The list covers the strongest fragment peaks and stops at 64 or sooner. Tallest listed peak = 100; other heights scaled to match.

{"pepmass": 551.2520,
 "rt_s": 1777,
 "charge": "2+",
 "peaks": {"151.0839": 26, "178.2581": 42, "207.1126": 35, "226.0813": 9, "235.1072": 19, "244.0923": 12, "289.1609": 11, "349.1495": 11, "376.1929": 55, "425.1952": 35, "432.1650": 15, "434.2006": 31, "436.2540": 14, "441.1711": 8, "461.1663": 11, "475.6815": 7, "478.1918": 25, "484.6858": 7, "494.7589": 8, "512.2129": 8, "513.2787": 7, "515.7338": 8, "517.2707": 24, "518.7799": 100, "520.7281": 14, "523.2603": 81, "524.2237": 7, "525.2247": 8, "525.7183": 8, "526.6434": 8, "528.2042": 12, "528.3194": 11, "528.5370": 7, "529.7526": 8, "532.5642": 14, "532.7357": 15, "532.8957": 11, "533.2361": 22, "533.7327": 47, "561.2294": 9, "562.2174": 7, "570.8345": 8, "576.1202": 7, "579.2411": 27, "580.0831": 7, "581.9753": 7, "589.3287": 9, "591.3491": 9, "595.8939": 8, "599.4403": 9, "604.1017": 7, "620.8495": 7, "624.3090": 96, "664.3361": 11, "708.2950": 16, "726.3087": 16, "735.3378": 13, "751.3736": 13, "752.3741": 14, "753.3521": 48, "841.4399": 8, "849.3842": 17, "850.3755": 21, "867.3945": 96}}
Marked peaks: 289.1609: y2 +NR; 376.1929: y3 +S; 523.2603: y4 +F; 624.3090: y5 +T; 753.3521: y6 +E; 867.3945: y7 +N; 434.2006: y7(2+); 515.7338: y8(2+) +Y; 235.1072: b2 +AY; 349.1495: b3 +N; 478.1918: b4 +E; 579.2411: b5 +T; 726.3087: b6 +F; 735.3378: y6-H2O; 849.3842: y7-H2O; 850.3755: y7-NH3; 425.1952: y7-H2O(2+); 461.1663: b4-NH3; 561.2294: b5-H2O; 562.2174: b5-NH3; 708.2950: b6-H2O; 207.1126: a2; 226.0813: internal-NE-H2O; 244.0923: internal-NE
Candidate sequences:
1) AYNETFSNR (99%)
PTMs: none
Elemental formula: C47H68N14O17
Monoisotopic mass: 1100.4887 Da
Precursor error: +0.7 ppm
Backbone bonds with an ion: 7 of 8
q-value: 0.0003
Source protein: SEC14-like protein 1 (SEC14L1, Q92503)
Position in protein: 97-105
Measured neutral mass: 1100.489 Da
Order not shown by the fragments: N8-R9

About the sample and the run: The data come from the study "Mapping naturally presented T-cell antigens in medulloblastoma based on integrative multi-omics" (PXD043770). Organism(s): Homo sapiens. Tissue lysed in CHAPS buffer; HLA-I (W6/32) and HLA-II (Tü39/L243) immunoaffinity purification, TFA elution, ultrafiltration; some ZipTip C18 desalted, others direct injection; label-free DDA on Orbitrap Fusion Lumos. Sample conditions: material: brain tumor tissue; clinical group: medulloblastoma; extract: HLA class I immunoprecipitation (W6/32). Measurement was carried out with no protease digestion. Data were collected with CID fragmentation on Orbitrap Fusion Lumos.